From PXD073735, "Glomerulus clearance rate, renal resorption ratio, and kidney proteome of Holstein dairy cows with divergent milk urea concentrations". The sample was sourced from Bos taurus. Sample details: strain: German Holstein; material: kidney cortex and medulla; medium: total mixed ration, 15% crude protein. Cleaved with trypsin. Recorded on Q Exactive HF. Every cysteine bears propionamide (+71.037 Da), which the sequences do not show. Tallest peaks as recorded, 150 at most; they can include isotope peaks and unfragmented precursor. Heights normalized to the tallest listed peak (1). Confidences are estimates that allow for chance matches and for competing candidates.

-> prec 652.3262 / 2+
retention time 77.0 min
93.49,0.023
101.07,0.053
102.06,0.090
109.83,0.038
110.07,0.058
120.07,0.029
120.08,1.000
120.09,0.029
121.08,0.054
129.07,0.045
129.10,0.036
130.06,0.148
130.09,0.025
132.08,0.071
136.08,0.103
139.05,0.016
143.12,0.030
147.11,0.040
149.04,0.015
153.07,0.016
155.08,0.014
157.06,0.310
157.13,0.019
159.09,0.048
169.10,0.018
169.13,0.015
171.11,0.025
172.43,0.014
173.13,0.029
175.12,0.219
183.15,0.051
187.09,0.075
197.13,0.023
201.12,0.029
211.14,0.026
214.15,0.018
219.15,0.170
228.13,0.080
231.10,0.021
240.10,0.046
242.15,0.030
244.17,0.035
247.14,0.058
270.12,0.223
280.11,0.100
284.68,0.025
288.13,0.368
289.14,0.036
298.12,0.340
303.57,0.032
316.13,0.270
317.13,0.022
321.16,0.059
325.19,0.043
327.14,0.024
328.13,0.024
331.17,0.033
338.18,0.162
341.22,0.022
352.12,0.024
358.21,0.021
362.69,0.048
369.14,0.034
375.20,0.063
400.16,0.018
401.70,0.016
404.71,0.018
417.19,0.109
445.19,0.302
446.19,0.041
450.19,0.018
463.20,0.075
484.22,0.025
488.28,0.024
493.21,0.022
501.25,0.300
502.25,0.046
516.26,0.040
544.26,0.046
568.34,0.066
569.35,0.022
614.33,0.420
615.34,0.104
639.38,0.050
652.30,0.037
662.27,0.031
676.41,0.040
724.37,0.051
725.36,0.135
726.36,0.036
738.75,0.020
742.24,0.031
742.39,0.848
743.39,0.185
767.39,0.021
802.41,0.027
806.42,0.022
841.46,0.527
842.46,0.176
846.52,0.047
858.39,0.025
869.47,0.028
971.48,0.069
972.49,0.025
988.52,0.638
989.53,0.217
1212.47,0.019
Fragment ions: 175.12 is y1, 338.18 is y2, 501.25 is y3, 614.33 is y4, 742.39 is y5, 841.46 is y6, 988.52 is y7, 316.13 is b2, 463.20 is b3, 321.16 is y2-17, 484.22 is y3-17, 725.36 is y5-17, 298.12 is b2-18, 445.19 is b3-18, 544.26 is b4-18, 102.06 is a1, 288.13 is a2, 214.15 is int QL-28, 219.15 is int FV-28, 228.13 is int VQ, 242.15 is int QL, 247.14 is int FV, 327.14 is int YY, 341.22 is int VQL, 375.20 is int FVQ, 488.28 is int FVQL, 101.07 is Imm-Q, 120.08 is Imm-F, 136.08 is Imm-Y, 159.09 is Imm-W, 121.08 is Imm-F 13C, 289.14 is a2 13C, 317.13 is b2 13C, 446.19 is b3-18 13C, 502.25 is y3 13C, 615.34 is y4 13C, 726.36 is y5-17 13C, 743.39 is y5 13C, 842.46 is y6 13C, 989.53 is y7 13C
Peptide matches:
1. EWFVQLYYR (firm)
Modified residues: none
Molecular formula: C65H86N14O15
Monoisotopic mass: 1302.6397 Da
Precursor error: -1.4 ppm
Matched intensity: 72%
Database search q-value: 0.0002
Source protein: Lysophosphatidic acid phosphatase type 6 (ACP6, A6H757)
Residues: 372-380
Residues the ladder does not order: E1-W2